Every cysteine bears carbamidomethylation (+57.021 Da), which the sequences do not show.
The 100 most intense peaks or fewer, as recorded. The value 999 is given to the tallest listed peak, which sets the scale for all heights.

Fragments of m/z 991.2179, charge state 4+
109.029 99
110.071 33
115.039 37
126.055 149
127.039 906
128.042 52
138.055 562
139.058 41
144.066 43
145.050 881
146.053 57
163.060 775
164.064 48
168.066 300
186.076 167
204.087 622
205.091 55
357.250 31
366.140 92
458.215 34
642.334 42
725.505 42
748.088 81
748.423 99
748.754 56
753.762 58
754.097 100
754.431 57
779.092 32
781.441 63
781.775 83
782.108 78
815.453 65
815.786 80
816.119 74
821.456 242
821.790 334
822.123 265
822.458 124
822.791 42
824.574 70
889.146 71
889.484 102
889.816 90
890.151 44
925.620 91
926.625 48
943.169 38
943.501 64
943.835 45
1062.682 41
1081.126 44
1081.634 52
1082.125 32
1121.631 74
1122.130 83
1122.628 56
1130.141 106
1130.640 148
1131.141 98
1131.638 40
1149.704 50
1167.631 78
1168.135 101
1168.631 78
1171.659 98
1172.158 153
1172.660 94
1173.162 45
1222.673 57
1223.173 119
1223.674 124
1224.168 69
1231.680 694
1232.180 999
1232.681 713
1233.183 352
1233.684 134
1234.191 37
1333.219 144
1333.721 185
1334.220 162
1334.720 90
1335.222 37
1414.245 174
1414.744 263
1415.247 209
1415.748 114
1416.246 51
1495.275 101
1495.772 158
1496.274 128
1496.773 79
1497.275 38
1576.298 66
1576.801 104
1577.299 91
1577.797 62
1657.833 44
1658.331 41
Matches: {"WDRIAPASN[+1702.5813]VSHTVVLRPLK": 0.90}
Mods: an N-glycan of composition HexNAc2Hex8 on N9
Molecular formula: C166H273N33O77
Precursor error: -0.9 ppm
Protein match: Translocon-associated protein subunit beta (Ssr2, Q9CPW5)
Organism: Mus musculus
Explained peaks:
ion	m/z
immonium H	110.07
HexNAc fragment	138.06
HexNAc fragment M+1	139.06
HexNAc fragment	144.07
HexNAc-2H2O	168.07
HexNAc-H2O	186.08
HexNAc	204.09
HexNAc M+1	205.09
y3	357.25
HexHexNAc	366.14
b3	458.22
b5	642.33
y6	725.51
Y0^3	753.76
Y0^3 M+1	754.10
Y0^3 M+2	754.43
Y1^3	821.46
Y1^3 M+1	821.79
Y1^3 M+2	822.12
Y1^3 M+3	822.46
y7	824.57
Y2^3	889.15
Y2^3 M+1	889.48
Y2^3 M+2	889.82
Y2^3 M+3	890.15
y8	925.62
y8 M+1	926.63
Y3^3	943.17
Y3^3 M+1	943.50
Y3^3 M+2	943.84
y9	1062.68
Y0^2	1130.14
Y0^2 M+1	1130.64
Y0^2 M+2	1131.14
Y0^2 M+3	1131.64
y10	1149.70
Y1^2	1231.68
Y1^2 M+1	1232.18
Y1^2 M+2	1232.68
Y1^2 M+3	1233.18
Y2^2	1333.22
Y2^2 M+1	1333.72
Y2^2 M+2	1334.22
Y2^2 M+3	1334.72
Y3^2	1414.25
Y3^2 M+1	1414.74
Y3^2 M+2	1415.25
Y3^2 M+3	1415.75
Y4^2	1495.28
Y4^2 M+1	1495.77
Y4^2 M+2	1496.27
Y4^2 M+3	1496.77
Y5^2	1576.30
Y5^2 M+1	1576.80
Y5^2 M+2	1577.30
Y5^2 M+3	1577.80

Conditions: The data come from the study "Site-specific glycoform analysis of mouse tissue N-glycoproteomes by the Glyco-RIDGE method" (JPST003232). The sample was prepared from Mus musculus. Sample conditions: material: pancreas. The digest was prepared with trypsin. Source instrument: LTQ Orbitrap Velos.